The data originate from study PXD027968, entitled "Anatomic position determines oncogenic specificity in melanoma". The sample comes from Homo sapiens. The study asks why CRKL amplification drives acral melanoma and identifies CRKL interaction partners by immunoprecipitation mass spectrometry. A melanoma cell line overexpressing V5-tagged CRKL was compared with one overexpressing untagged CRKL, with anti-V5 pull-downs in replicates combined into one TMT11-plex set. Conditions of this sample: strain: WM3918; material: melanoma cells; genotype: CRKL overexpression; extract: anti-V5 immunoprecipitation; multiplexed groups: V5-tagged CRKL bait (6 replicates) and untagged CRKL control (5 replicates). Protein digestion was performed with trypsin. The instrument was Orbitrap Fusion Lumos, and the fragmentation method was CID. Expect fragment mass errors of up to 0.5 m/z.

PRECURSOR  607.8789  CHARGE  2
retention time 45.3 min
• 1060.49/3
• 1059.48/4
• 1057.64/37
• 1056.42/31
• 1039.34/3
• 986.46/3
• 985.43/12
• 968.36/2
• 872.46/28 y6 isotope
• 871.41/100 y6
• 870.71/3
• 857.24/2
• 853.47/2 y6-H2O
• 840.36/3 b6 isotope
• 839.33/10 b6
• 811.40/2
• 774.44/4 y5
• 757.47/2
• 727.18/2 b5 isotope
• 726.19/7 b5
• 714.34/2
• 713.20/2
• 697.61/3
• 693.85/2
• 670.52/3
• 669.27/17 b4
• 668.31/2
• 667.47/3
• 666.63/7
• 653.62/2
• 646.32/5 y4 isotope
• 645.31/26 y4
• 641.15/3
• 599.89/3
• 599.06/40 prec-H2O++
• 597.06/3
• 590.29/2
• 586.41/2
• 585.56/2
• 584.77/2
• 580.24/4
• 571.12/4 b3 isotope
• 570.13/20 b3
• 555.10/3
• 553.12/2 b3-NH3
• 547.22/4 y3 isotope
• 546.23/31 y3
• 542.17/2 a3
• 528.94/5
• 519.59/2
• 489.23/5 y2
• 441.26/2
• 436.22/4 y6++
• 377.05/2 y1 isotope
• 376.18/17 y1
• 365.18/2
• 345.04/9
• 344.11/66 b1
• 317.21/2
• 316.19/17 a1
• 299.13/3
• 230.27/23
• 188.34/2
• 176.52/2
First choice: [TMT6plex]-NPEVGLK[TMT6plex] (confidence 0.99)
Chemical formula: C49[13C]8H97N11[15N]2O15
Calculated monoisotopic mass: 1213.7436 Da
Precursor error: -0.3 ppm
Explained intensity: 67%
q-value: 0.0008
Protein match: Bifunctional glutamate/proline--tRNA ligase (EPRS1, P07814)
Observed mass: 1213.743 Da